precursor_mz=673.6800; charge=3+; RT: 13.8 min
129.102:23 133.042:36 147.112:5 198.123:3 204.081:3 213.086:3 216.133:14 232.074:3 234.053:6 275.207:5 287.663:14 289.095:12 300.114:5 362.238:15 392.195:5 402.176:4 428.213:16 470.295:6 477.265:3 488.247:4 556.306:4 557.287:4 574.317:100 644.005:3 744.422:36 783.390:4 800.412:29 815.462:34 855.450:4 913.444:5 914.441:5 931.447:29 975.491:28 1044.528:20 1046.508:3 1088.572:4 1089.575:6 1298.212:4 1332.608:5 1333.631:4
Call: KDLLENSMLC(cam)AGIPDSKK, 0.99
Mods: carbamidomethylation on C10
Molecular formula: C85H147N23O29S2
Calculated monoisotopic mass: 2018.0176 Da
Precursor error: +0.3 ppm
Matched intensity: 92%
Backbone bonds with an ion: 11 of 17
Protein's organism: Homo sapiens
Neutral mass: 2018.018 Da
Residues the ladder does not order: K1-L4, E5-S7, G12-I13
Peak annotations: 129.102: y1-H2O | 133.042: imm C(cam) | 147.112: y1 | 204.081: int C(cam)A-CO | 213.086: int PD | 216.133: a2 | 232.074: int C(cam)A | 275.207: y2 | 287.663: y5 2+ | 289.095: int C(cam)AG | 362.238: y3 | 392.195: b7-NH3 2+ | 402.176: int LC(cam)AG | 428.213: int PDSK | 470.295: b4 | 477.265: y4 | 488.247: y9 2+ | 556.306: y5-H2O | 557.287: y5-NH3 | 574.317: y5 | 744.422: y7 | 783.390: b7-NH3 | 800.412: b7 | 815.462: y8 | 913.444: b8-H2O | 914.441: b8-H2O 13C | 931.447: b8 | 975.491: y9 | 1044.528: b9 | 1088.572: y10

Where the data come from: The sample was obtained from Homo sapiens. Development of a multiplex selected reaction monitoring assay for 15 human tissue kallikreins using synthetic heavy-labeled peptides. Performance was tested on several mass spectrometers and on seminal plasma, sweat and cervico-vaginal fluid. Fragmentation technique: HCD.